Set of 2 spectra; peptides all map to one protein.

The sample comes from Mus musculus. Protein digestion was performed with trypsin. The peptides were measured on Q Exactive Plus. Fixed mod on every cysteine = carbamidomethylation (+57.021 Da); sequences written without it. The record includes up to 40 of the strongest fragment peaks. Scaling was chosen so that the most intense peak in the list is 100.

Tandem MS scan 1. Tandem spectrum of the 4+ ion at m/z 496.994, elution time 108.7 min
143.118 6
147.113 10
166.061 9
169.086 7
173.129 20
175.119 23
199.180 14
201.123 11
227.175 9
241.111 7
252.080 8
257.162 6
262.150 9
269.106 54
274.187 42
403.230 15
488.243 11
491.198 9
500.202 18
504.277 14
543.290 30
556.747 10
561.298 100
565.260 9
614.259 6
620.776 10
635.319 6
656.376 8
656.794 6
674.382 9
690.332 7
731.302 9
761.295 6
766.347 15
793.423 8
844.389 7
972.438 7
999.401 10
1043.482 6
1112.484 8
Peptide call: MHTTFEHDIQALGTQ(+0.98)VR
P(correct): 99%
What each peak is:
* 175.119 = y1
* 274.187 = y2
* 403.230 = y3
* 504.277 = y4
* 561.298 = y5
* 674.382 = y6
* 269.106 = b2
* 999.401 = b8
* 500.202 = b8^2
* 1112.484 = b9
* 556.747 = b9^2
* 620.776 = b10^2
* 257.162 = y2-17
* 543.290 = y5-18
* 656.376 = y6-18
* 491.198 = b8-18^2
* 241.111 = a2

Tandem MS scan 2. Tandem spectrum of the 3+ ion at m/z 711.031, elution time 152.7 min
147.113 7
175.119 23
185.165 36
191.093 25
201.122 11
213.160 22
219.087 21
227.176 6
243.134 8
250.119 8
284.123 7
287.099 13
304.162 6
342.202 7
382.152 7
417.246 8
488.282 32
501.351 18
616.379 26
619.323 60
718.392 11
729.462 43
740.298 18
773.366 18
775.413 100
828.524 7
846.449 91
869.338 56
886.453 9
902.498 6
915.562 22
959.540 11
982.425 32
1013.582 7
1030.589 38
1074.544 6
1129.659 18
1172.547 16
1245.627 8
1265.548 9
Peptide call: VIESTQDLGNDLAGVMALQ(+0.98)R
P(correct): 99%
What each peak is:
* 175.119 = y1
* 304.162 = y2
* 417.246 = y3
* 488.282 = y4
* 619.323 = y5
* 718.392 = y6
* 775.413 = y7
* 846.449 = y8
* 959.540 = y9
* 1245.627 = y12
* 213.160 = b2
* 342.202 = b3
* 773.366 = b7
* 886.453 = b8
* 1172.547 = b11
* 185.165 = a2
* 243.134 = IE internal
* 287.099 = GND internal

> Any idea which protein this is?
Spectrin beta chain, non-erythrocytic 1 (Sptbn1, Q62261).